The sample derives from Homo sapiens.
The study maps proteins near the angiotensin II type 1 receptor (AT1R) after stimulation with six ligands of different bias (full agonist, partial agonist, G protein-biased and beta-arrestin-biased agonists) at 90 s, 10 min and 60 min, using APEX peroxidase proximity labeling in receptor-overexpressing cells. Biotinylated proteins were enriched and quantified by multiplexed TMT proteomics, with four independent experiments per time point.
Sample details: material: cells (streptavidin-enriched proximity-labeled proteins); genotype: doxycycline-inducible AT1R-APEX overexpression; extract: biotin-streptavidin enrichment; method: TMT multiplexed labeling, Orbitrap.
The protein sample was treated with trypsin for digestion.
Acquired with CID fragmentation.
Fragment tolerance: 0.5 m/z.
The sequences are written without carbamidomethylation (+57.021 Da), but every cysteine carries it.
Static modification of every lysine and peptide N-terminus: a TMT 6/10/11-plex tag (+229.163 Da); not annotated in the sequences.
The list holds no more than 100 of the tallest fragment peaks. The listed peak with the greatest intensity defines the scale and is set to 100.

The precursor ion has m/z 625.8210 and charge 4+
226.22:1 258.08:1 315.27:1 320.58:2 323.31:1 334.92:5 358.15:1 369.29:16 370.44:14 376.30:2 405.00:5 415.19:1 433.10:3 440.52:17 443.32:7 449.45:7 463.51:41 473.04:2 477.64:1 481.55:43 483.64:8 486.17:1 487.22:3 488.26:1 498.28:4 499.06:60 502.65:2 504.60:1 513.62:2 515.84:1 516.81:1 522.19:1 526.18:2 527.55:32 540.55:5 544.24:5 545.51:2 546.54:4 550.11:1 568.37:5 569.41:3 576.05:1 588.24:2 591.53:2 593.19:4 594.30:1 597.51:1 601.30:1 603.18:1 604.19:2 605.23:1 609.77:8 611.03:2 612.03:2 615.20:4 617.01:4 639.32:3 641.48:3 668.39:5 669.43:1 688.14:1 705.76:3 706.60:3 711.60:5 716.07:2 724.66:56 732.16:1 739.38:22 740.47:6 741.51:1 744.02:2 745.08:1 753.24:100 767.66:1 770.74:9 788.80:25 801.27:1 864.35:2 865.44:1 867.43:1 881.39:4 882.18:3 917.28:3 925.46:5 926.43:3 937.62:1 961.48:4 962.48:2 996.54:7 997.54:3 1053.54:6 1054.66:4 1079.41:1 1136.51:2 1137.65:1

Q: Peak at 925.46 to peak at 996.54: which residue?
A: Measured gap 71.08 versus residue mass 71.04: a match to alanine (A).

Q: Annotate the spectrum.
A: 369.29 -> y3, 440.52 -> y4, 443.32 -> b3, 463.51 -> b7++, 481.55 -> y9++, 499.06 -> b8++, 527.55 -> b9++, 540.55 -> b4, 568.37 -> y5, 639.32 -> y6, 641.48 -> b11++, 668.39 -> b5, 669.43 -> b5 M+1, 724.66 -> y13++, 739.38 -> b6, 740.47 -> b6 M+1, 753.24 -> y14++, 770.74 -> b13++, 788.80 -> y15++, 881.39 -> y16++, 925.46 -> b7, 926.43 -> b7 M+1, 961.48 -> y9, 962.48 -> y9 M+1, 996.54 -> b8, 997.54 -> b8 M+1, 1053.54 -> b9, 1054.66 -> b9 M+1

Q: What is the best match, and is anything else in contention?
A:
1) AAAPQAWAGPMEEPPQAQAPPR	99%

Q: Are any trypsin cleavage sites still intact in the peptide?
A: No missed cleavages.

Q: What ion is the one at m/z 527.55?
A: Ion b9++ is the peak at m/z 527.55: the first 9 residues (AAAPQAWAG), charge 2+.